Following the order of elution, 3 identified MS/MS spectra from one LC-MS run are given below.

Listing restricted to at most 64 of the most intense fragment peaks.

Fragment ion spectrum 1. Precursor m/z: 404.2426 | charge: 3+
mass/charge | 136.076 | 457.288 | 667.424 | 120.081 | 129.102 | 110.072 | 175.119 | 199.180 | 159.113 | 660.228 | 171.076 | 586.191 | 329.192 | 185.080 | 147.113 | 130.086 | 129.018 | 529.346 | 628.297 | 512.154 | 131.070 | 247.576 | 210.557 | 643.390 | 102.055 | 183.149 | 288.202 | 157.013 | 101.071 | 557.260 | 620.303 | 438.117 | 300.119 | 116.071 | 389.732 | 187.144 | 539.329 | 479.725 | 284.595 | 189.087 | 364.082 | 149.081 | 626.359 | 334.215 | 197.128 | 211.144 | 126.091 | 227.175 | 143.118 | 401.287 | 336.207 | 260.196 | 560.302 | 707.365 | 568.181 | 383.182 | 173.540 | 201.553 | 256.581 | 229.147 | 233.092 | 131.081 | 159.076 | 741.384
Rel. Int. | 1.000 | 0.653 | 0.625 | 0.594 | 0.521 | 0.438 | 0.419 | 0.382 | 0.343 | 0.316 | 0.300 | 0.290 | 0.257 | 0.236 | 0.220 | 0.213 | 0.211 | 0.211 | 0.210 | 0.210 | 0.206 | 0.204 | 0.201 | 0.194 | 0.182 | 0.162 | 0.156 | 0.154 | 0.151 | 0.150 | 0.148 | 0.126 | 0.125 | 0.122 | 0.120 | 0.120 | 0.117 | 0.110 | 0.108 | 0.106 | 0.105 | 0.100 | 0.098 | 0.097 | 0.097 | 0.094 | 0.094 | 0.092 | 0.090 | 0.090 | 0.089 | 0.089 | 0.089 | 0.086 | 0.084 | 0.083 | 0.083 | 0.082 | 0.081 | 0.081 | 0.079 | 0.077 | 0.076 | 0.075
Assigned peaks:
y1 +K 147.11
y4 +PGR 457.29
y4(2+) 229.15
y6 +PL 667.42
y6(2+) 334.22
b2 +II 227.18
y1-18 129.10
y1-17 130.09
y7-18(2+) 389.73
a2 199.18
immonium E 102.06
Leading candidate: IISTEPLPGRK (confidence 90%)

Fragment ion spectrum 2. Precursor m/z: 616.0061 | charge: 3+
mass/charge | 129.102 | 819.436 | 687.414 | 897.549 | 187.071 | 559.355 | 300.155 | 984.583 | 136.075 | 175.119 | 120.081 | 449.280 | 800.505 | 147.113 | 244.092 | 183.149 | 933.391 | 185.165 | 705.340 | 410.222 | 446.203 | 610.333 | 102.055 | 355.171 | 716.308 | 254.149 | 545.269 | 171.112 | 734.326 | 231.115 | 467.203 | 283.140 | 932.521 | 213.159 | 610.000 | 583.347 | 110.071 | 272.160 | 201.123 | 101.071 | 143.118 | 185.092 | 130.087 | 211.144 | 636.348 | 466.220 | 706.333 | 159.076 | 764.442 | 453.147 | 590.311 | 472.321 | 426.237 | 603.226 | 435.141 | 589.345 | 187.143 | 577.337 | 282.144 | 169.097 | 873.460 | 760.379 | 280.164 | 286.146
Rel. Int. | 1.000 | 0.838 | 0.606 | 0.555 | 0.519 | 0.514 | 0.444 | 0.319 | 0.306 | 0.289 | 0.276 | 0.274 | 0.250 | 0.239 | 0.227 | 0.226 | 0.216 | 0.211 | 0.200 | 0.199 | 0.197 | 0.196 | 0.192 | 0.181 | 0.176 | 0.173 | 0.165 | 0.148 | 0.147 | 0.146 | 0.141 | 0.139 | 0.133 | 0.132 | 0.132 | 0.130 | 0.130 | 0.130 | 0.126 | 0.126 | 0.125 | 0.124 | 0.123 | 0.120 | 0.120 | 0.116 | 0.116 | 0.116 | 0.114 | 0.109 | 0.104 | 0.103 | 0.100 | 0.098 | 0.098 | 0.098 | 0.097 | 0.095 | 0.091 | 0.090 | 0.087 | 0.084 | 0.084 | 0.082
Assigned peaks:
y1 +K 147.11
y9 897.55
y9(2+) 449.28
y10 +S 984.58
y1-18 129.10
y1-17 130.09
y2-17 201.12
y3-17 272.16
precursor-18(3+) 610.00
precursor-17(3+) 610.33
immonium E 102.06
immonium Y 136.08
Leading candidate: KEGYDLRSDAIPIVAAK (confidence 90%)

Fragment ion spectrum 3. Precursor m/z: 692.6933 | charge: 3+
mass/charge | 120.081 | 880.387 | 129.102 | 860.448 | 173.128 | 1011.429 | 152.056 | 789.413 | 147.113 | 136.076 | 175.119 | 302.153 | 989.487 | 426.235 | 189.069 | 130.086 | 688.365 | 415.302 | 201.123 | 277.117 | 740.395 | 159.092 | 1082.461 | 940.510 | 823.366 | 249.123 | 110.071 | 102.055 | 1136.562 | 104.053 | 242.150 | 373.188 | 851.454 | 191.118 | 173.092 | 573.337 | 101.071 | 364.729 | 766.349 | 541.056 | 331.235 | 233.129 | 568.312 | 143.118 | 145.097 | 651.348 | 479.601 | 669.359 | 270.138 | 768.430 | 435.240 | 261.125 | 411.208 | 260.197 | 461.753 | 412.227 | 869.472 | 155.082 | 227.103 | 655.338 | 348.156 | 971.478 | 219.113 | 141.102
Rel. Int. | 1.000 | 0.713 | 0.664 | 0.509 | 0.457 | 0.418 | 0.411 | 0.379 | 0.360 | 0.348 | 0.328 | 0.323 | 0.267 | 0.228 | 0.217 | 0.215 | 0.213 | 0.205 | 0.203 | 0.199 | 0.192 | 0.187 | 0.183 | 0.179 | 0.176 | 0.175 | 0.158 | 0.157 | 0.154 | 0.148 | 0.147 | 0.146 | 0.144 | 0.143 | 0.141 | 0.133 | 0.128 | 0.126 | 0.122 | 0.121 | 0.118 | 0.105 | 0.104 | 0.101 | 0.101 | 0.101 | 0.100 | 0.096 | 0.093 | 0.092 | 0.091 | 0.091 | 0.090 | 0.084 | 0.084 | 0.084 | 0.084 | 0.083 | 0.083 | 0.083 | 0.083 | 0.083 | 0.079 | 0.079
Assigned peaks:
y1 +K 147.11
y2 +I 260.20
y3 +A 331.24
y5 +NQ 573.34
y6 +D 688.37
y7 +T 789.41
y8 +A 860.45
y9 +E 989.49
y10 +F 1136.56
b2 +TV 201.12
b5(2+) +KGP 242.15
b7 +DG 655.34
b8 +L 768.43
b9 +T 869.47
b9(2+) 435.24
b10 +A 940.51
y1-18 129.10
y1-17 130.09
y9-18 971.48
b9-18 851.45
b9-18(2+) 426.24
b10-18(2+) 461.75
a2 173.13
TA-28 internal 145.10
GP internal 155.08
TA internal 173.09
AF-28 internal 191.12
AF internal 219.11
FE-28 internal 249.12
FE internal 277.12
AFE internal 348.16
immonium Q 101.07
immonium E 102.06
immonium F 120.08
Leading candidate: TVKGPDGLTAFEATDNQAIK (confidence 99%)

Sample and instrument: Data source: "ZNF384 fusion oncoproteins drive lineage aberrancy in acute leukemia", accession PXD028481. In terms of species, the sample is from Homo sapiens. Proteolysis was carried out with trypsin. The instrument in this experiment was Q Exactive; ions were fragmented by HCD.